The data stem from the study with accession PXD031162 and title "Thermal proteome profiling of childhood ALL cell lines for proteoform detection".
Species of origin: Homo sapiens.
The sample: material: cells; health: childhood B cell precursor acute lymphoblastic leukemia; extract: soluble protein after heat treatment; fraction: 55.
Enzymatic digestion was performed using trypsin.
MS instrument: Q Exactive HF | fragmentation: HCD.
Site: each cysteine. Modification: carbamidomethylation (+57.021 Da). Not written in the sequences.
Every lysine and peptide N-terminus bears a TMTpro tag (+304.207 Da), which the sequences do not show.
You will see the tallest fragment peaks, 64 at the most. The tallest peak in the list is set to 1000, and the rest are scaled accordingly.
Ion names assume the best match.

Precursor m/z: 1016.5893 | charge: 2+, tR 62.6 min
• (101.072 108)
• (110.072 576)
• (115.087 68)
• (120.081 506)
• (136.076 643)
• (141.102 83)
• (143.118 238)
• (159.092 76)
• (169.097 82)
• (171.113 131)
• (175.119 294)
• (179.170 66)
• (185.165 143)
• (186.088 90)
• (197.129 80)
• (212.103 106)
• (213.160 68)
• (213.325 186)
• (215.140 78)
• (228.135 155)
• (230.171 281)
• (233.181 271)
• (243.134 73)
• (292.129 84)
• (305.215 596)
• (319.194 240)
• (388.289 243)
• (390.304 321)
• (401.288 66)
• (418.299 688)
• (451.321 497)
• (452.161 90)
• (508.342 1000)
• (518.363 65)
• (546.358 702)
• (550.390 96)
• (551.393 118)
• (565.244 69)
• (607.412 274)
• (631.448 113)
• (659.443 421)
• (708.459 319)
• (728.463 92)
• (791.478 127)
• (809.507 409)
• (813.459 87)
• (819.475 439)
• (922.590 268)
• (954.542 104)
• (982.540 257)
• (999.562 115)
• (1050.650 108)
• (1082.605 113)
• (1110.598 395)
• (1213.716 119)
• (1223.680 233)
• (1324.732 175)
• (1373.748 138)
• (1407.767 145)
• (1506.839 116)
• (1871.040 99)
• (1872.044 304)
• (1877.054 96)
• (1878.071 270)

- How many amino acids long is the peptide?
  12 residues long.

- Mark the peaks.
  451.321 -> y1 +K, 508.342 -> y2 +G, 607.412 -> y3 +V, 708.459 -> y4 +T, 809.507 -> y5 +T, 922.590 -> y6 +L, 1050.650 -> y7 +Q, 1213.716 -> y8 +Y, 1373.748 -> y9 +C, 418.299 -> b1 +L, 546.358 -> b2 +Q, 659.443 -> b3 +L, 819.475 -> b4 +C, 982.540 -> b5 +Y, 1110.598 -> b6 +Q, 1223.680 -> b7 +L, 1324.732 -> b8 +T, 1407.767 -> b9-H2O, 1506.839 -> b10-H2O, 390.304 -> a1, 518.363 -> a2, 631.448 -> a3, 791.478 -> a4, 954.542 -> a5, 1082.605 -> a6, 197.129 -> int LT-H2O, 215.140 -> int LT, 292.129 -> int YQ, 452.161 -> int CYQ, 565.244 -> int QLCY, 101.072 -> immonium Q, 136.076 -> immonium Y, 305.215 -> tag ion

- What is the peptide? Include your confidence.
  LQLCYQLTTVGK (0.99)